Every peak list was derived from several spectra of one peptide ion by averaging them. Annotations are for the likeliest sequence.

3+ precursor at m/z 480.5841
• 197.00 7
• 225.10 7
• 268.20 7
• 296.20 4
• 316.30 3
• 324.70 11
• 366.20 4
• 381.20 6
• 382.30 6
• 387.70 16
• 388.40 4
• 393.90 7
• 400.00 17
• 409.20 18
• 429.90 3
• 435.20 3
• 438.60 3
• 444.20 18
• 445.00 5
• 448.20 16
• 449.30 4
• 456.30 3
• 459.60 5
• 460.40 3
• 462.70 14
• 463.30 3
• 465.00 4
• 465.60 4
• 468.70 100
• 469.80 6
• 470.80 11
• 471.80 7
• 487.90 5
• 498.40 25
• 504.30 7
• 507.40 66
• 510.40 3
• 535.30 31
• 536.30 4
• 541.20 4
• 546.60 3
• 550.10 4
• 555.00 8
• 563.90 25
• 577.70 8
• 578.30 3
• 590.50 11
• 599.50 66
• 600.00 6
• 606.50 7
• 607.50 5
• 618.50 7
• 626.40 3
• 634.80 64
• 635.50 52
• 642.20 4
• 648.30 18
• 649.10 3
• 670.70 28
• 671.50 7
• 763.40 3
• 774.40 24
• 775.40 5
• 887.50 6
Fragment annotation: 448.20 = y4 | 535.30 = y5 | 648.30 = y6 | 324.70 = y6²⁺ | 763.40 = y7 | 382.30 = y7²⁺ | 507.40 = y9²⁺ | 563.90 = y10²⁺ | 599.50 = y11²⁺ | 400.00 = y11³⁺ | 498.40 = y9-H2O²⁺ | 590.50 = y11-H2O²⁺ | 296.20 = b3-H2O | 409.20 = b4-H2O | 774.40 = b7-H2O | 387.70 = b7-H2O²⁺ | 444.20 = b8-H2O²⁺ | 449.30 = y4 13C | 536.30 = y5 13C | 775.40 = b7-H2O 13C
Candidate: EIAIHLDLSDEGK, confident, 99%
PTMs: none
Formula: C62H102N16O23
Explained intensity: 46%
Backbone bonds with an ion: 7 of 12
Protein: Probable T-complex protein 1 subunit eta (cct7, P87153)
Residues: 142-154

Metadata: Sample source (organism): Schizosaccharomyces pombe. MS/MS fragmentation: CID. The fragment scans are low resolution (about ±0.5 m/z).